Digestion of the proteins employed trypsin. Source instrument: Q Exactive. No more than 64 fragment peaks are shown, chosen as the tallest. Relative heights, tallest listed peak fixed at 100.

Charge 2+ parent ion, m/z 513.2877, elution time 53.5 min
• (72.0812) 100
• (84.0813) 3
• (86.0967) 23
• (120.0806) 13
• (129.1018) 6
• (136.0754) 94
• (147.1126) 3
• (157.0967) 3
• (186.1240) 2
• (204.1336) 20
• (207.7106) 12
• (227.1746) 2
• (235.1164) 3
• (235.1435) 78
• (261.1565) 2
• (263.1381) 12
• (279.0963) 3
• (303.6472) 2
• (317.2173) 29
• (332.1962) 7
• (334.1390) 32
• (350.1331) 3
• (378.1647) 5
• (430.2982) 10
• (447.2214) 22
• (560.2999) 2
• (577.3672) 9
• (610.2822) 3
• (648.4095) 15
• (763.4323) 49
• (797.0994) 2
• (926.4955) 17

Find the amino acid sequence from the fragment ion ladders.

Since the precursor at m/z 513.2877 has charge 2+, its neutral mass is 1024.561 Da.

y ions in order from the C-terminus, measured from water plus a proton (19.018):
y1 147.1126: +128.0948 = K
y2 204.1336: +57.0210 = G
y3 317.2173: +113.0837 = L/I
y4 430.2982: +113.0809 = L/I
y5 577.3672: +147.0690 = F
y6 648.4095: +71.0423 = A
y7 763.4323: +115.0228 = D
y8 926.4955: +163.0632 = Y
Whole peptide (MH+) minus the last y ion: 99.07 = V

In the b series, reading runs from the N-terminus and begins at a proton (1.007):
b2 263.1381: +262.1308 = a gap that may be V + Y (this step gives no order)
b3 378.1647: +115.0266 = D

Assigned peptide VYDAFLLGK, theoretical mass 1024.559 Da. The mass differences alone cannot distinguish L from I.

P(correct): 99%
Peaks accounted for:
immonium V 72.0812
immonium K-NH3 84.0813
immonium L/I 86.0967
immonium F 120.0806
y1-H2O+ 129.1018
immonium Y 136.0754
y1+ 147.1126
y2-H2O+ 186.1240
y2+ 204.1336
internal-LL 227.1746
a2+ 235.1435
internal-FL 261.1565
b2+ 263.1381
internal-YD 279.0963
y3+ 317.2173
internal-AFL 332.1962
internal-DAF 334.1390
internal-YDA 350.1331
b3+ 378.1647
y4+ 430.2982
internal-DAFL 447.2214
y5+ 577.3672
y6+ 648.4095
y7+ 763.4323
y8+ 926.4955